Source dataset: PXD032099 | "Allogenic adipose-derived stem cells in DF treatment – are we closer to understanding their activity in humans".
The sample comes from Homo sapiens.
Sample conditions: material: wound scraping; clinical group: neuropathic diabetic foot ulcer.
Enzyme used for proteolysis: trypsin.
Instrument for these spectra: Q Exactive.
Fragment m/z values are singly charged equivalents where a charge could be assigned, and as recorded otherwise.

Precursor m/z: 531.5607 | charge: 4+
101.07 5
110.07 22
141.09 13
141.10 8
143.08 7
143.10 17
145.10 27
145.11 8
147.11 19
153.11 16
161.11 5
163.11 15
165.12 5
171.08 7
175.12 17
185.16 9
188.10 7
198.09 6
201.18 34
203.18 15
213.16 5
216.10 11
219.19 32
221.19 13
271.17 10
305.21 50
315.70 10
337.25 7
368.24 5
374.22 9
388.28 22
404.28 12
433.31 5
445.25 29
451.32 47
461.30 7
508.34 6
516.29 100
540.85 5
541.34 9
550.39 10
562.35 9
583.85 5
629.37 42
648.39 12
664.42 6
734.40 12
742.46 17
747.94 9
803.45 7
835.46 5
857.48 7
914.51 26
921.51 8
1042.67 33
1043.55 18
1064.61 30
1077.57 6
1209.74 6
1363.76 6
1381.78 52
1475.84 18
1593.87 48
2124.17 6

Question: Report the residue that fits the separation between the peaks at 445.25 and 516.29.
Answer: Gap of 71.04 observed, consistent with residue mass 71.04 for alanine (A).

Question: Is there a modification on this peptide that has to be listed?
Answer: Yes - an iTRAQ 8-plex tag on K3 and an iTRAQ 8-plex tag on K4.

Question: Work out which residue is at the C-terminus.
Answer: Arginine (R).

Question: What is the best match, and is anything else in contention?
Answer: NTK(itraq8)K(itraq8)EGDLIAAQAR
Certainty: high, 99%

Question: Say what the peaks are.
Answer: y1 (175.12), y3 (374.22), y4 (445.25), y5 (516.29), y6 (629.37), y7 (742.46), y8 (857.48), y9 (914.51), y10 (1043.55), y11 (1475.84), b2 (216.10), b3 (648.39), b4²⁺ (540.85), b5 (1209.74), b7 (1381.78), b8²⁺ (747.94), b2-H2O (198.09), b3-H2O²⁺ (315.70), b7-H2O (1363.76), a2 (188.10), int. K(itraq8)EGD (734.40), immonium Q (101.07), tag ion (305.21)

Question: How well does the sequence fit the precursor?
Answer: Calculated m/z: 531.5653; error: -8.6 ppm.

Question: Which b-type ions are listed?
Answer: b2, b3, b4, b5, b7 and b8.